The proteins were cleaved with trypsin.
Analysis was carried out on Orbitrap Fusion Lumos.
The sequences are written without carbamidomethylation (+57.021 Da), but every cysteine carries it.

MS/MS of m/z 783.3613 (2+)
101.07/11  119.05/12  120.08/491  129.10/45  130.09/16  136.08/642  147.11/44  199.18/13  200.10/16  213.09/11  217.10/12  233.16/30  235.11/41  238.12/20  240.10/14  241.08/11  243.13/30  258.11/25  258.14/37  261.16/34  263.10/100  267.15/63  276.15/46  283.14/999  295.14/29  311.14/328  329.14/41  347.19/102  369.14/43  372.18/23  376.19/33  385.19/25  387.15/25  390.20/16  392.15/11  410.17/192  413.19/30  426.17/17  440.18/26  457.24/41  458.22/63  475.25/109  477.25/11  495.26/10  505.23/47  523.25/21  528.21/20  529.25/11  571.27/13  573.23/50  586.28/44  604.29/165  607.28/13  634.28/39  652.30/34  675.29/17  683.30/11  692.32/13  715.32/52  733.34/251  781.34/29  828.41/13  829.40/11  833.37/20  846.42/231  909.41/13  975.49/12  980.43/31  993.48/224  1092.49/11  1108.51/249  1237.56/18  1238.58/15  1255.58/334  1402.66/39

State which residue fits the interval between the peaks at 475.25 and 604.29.
Gap of 129.04 observed, consistent with residue mass 129.04 for glutamate (E).

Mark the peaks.
147.11 (y1+), 276.15 (y2+), 347.19 (y3+), 475.25 (y4+), 604.29 (y5+), 733.34 (y6+), 846.42 (y7+), 993.48 (y8+), 1108.51 (y9+), 1255.58 (y10+), 1402.66 (y11+), 311.14 (b2+), 573.23 (b4+), 129.10 (y1-H2O+), 130.09 (y1-NH3+), 258.14 (y2-H2O+), 457.24 (y4-H2O+), 458.22 (y4-NH3+), 586.28 (y5-H2O+), 715.32 (y6-H2O+), 828.41 (y7-H2O+), 829.40 (y7-NH3+), 975.49 (y8-H2O+), 1237.56 (y10-H2O+), 283.14 (a2+), 200.10 (QA internal), 233.16 (FL-CO internal), 235.11 (FD-CO internal), 240.10 (EQ-H2O internal), 243.13 (LE internal), 258.11 (EQ internal), 261.16 (FL internal), 263.10 (FD internal), 267.15 (FF-CO internal), 295.14 (FF internal), 329.14 (EQA internal), 369.14 (EEQ-H2O internal), 372.18 (LEE internal), 376.19 (DFL internal), 387.15 (EEQ internal), 390.20 (FLE internal), 410.17 (FFD internal), 505.23 (DFLE internal), 523.25 (FDFL internal), 101.07 (imm. Q), 120.08 (imm. F), 136.08 (imm. Y)

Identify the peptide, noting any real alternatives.
YFFDFLEEQAEK (0.99)

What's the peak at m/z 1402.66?
That's y11+ at m/z 1402.66, in other words the last 11 residues (FFDFLEEQAEK), charge 1+.

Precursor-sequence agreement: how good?
Theoretical m/z 783.3616; mass error -0.3 ppm.

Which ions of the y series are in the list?
y1, y2, y3, y4, y5, y6, y7, y8, y9, y10 and y11.

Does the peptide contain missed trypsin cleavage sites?
Missed sites: 0.